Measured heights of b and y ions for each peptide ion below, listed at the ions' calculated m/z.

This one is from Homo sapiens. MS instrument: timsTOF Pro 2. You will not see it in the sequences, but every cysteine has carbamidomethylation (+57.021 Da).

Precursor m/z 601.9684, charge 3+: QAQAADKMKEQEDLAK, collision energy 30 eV
(331.234,58) (y3) / (470.236,100) (b5) / (546.274,76) (y9²⁺) / (575.304,83) (y5) / (610.321,72) (y10²⁺)
(667.835,58) (y11²⁺) / (703.353,65) (y12²⁺) / (703.362,55) (y6) / (737.336,28) (b13²⁺) / (738.872,39) (y13²⁺)
(802.901,50) (y14²⁺) / (832.405,22) (y7) / (838.420,44) (y15²⁺) / (844.398,27) (b8) / (960.500,36) (y8)
(1091.540,20) (y9) / (1405.699,10) (y12)

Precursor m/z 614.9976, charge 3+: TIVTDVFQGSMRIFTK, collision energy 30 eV
(215.139,37) (b2) / (314.207,31) (b3) / (415.255,42) (b4) / (534.287,47) (y9²⁺) / (607.821,53) (y10²⁺)
(657.355,64) (y11²⁺) / (714.869,90) (y12²⁺) / (765.393,55) (y13²⁺) / (814.927,100) (y14²⁺) / (871.469,9) (y15²⁺)
(882.487,41) (y7) / (939.508,43) (y8) / (1067.567,15) (y9) / (1214.635,17) (y10)

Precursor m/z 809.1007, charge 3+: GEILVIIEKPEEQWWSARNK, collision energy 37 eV
(300.155,42) (b3) / (413.239,35) (b4) / (417.257,44) (y3) / (474.246,47) (y7²⁺) / (488.294,32) (y4)
(512.308,42) (b5) / (575.326,29) (y5) / (625.392,39) (b6) / (715.844,62) (y11²⁺) / (738.476,25) (b7)
(761.405,60) (y6) / (779.892,27) (y12²⁺) / (844.413,46) (y13²⁺) / (900.955,49) (y14²⁺) / (947.485,38) (y7)
(957.497,100) (y15²⁺) / (1007.031,43) (y16²⁺) / (1063.573,44) (y17²⁺) / (1075.543,31) (y8) / (1120.115,35) (y18²⁺)
(1204.586,33) (y9) / (1221.709,22) (b11) / (1350.751,32) (b12) / (1430.681,27) (y11) / (1558.776,18) (y12)

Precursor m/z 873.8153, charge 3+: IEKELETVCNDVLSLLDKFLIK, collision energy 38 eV
(613.356,40) (b5) / (715.845,100) (b12²⁺) / (763.471,58) (y6) / (843.446,15) (b7) / (876.555,25) (y7)
(1004.045,48) (y17²⁺) / (1124.083,67) (b19²⁺) / (1125.109,48) (y19²⁺) / (1189.755,90) (y10) / (1331.615,31) (b11)